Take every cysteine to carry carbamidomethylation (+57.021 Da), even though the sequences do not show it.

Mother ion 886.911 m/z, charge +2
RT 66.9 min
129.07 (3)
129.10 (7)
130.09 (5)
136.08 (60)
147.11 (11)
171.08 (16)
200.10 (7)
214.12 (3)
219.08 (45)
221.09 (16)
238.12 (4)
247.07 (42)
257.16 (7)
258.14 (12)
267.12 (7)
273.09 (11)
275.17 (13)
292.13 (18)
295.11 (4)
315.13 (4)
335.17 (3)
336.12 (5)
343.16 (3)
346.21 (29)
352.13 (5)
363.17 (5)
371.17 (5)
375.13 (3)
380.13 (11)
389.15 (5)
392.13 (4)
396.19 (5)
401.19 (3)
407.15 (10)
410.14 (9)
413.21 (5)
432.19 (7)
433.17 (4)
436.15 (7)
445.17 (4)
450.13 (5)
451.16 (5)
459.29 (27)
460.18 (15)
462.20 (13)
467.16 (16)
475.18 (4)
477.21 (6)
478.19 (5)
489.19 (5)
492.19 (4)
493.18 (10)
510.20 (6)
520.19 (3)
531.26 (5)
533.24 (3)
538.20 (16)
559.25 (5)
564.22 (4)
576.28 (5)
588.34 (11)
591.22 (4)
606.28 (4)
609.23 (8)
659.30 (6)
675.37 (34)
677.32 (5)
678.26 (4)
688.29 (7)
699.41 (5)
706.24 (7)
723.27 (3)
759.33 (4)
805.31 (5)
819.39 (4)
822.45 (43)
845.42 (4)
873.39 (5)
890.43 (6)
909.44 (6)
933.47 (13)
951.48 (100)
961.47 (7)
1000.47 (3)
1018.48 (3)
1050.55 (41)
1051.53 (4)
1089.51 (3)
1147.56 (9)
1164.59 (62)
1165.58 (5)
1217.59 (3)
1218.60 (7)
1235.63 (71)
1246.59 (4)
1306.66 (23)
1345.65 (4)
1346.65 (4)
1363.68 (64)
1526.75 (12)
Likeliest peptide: DMYGAANVEFSELAQK 0.99
Modified residues: none
Explained intensity: 70%
Bond coverage: 12 of 15
Protein match: C-1-tetrahydrofolate synthase, cytoplasmic (SMACR_06300, A0A8S9A023)
Protein positions: 1047-1062
Species: Sordaria macrospora
Explained peaks: 129.07 int. GA, 129.10 y1-18, 130.09 y1-17, 136.08 immonium Y, 147.11 y1, 200.10 int. AQ, 214.12 int. NV, 219.08 a2, 221.09 int. YG, 247.07 b2, 257.16 y2-18, 258.14 y2-17, 267.12 int. MY-28, 275.17 y2, 292.13 int. YGA, 295.11 int. MY, 343.16 int. NVE, 346.21 y3, 352.13 int. MYG, 363.17 int. YGAA, 392.13 b3-18, 410.14 b3, 459.29 y4, 467.16 b4, 510.20 a5, 520.19 b5-18, 538.20 b5, 591.22 b6-18, 609.23 b6, 675.37 y6, 706.24 b7-17, 723.27 b7, 933.47 y8-18, 951.48 y8, 1050.55 y9, 1147.56 y10-17, 1164.59 y10, 1218.60 y11-17, 1235.63 y11, 1306.66 y12, 1346.65 y13-17, 1363.68 y13, 1526.75 y14

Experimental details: Derived from Sordaria macrospora. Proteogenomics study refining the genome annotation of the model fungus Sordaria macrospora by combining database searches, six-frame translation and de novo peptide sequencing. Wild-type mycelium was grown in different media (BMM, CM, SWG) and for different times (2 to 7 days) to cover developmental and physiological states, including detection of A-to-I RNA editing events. Conditions of this sample: strain: R19027 (wild type); genotype: wild type; genome: PRJNA391581; material: mycelium; time: 7 days; medium: BMM liquid medium; method: trypsin digestion, pH 8. Digestion protease: trypsin.